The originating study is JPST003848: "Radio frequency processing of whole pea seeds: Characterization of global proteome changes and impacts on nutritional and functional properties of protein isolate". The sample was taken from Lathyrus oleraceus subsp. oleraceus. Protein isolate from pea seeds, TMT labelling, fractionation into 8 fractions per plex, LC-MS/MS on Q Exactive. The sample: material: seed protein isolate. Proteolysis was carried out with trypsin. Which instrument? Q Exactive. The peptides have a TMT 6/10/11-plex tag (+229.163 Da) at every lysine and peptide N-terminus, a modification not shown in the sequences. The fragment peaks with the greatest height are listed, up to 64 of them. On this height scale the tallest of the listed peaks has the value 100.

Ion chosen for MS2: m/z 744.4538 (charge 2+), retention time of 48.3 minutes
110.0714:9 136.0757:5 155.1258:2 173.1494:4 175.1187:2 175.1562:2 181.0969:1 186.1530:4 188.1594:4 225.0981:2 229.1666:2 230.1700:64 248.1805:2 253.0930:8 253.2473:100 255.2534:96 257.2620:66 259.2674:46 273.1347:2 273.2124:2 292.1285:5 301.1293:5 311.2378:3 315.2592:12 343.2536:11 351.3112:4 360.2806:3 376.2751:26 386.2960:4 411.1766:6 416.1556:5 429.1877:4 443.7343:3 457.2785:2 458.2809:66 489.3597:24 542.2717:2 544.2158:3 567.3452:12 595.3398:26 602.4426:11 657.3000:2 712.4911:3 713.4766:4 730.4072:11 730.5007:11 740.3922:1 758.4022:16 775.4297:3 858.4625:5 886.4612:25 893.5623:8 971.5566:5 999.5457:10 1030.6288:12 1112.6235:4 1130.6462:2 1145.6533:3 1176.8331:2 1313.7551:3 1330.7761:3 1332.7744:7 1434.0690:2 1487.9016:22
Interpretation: LDHYQILK
Posterior probability: 99%
Modified residues: only the fixed ones | Elemental formula: C64[13C]8H116N14[15N]2O17 | Theoretical neutral mass: 1486.8913 Da | Share of listed intensity explained: 51% | Cleavages seen: 7 of 7 | Residues the ladder does not order: none
Explained peaks: H immonium 110.0714, Y immonium 136.0757, tag ion 230.1700, a1 315.2592, b1 343.2536, y1 376.2751, int DHY 416.1556, int HYQ 429.1877, b5²⁺ 443.7343, b2 458.2809, y2 489.3597, int HYQI 542.2717, int DHYQ 544.2158, a3 567.3452, b3 595.3398, y3 602.4426, y4-H2O 712.4911, y4-NH3 713.4766, a4 730.4072, y4 730.5007, b4-H2O 740.3922, b4 758.4022, a5 858.4625, b5 886.4612, y5 893.5623, a6 971.5566, b6 999.5457, y6 1030.6288, b7 1112.6235, y7 1145.6533, parent 1487.9016